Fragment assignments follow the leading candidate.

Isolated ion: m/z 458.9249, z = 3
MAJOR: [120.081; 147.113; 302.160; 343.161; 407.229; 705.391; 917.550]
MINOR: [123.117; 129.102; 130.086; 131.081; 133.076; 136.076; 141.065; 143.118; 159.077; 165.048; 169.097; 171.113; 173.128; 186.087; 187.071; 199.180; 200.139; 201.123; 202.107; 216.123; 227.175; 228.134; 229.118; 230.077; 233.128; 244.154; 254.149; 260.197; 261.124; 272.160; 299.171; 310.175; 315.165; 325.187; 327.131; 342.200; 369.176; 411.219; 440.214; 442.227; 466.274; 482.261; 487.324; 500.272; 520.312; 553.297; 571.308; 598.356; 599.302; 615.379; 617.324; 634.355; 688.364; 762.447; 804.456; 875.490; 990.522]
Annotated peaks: 407.23 [y3], 705.39 [y6], 147.11 [y1], 310.18 [y2], 261.12 [int. PY], 254.15 [b3-H2O], 233.13 [int. PY-CO], 634.36 [y5], 186.09 [int. AN], 129.10 [y1-H2O], 520.31 [y4], 482.26 [b5-H2O], 130.09 [y1-NH3], 159.08 [b2], 199.18 [int. LL-CO], 131.08 [a2], 201.12 [int. SL], 173.13 [int. SL-CO], 688.36 [y6-NH3], 553.30 [b6-H2O], 229.12 [int. LD], 342.20 [int. LLD], 200.14 [int. NL-CO], 136.08 [imm(Y)], 990.52 [y9], 571.31 [b6], 500.27 [b5], 804.46 [y7], 143.12 [int. AV-CO], 272.16 [b3], 141.07 [b2-H2O], 227.18 [int. LL], 617.32 [y5-NH3], 228.13 [int. NL], 299.17 [int. ANL], 325.19 [int. NLP], 187.07 [int. DA], 171.11 [int. AV], 875.49 [y8]
Putative peptide: ASLLDAVANLPYK
Estimated probability: 99%
Also possible: n/a
Share of listed intensity explained: 63%
From protein: Collagen alpha-1(XII) chain (col12a1b, A0A8M6YUY1)
Precursor neutral mass: 1373.753 Da
Residues the ladder does not order: A1-S2

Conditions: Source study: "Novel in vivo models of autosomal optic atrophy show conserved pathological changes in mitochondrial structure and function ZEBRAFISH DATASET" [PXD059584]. This one is from Danio rerio. Peptides were generated by digestion with trypsin. Run on Q Exactive. Peaks come from MaxQuant's processed lists, in which most multiply charged fragments are given as 1+.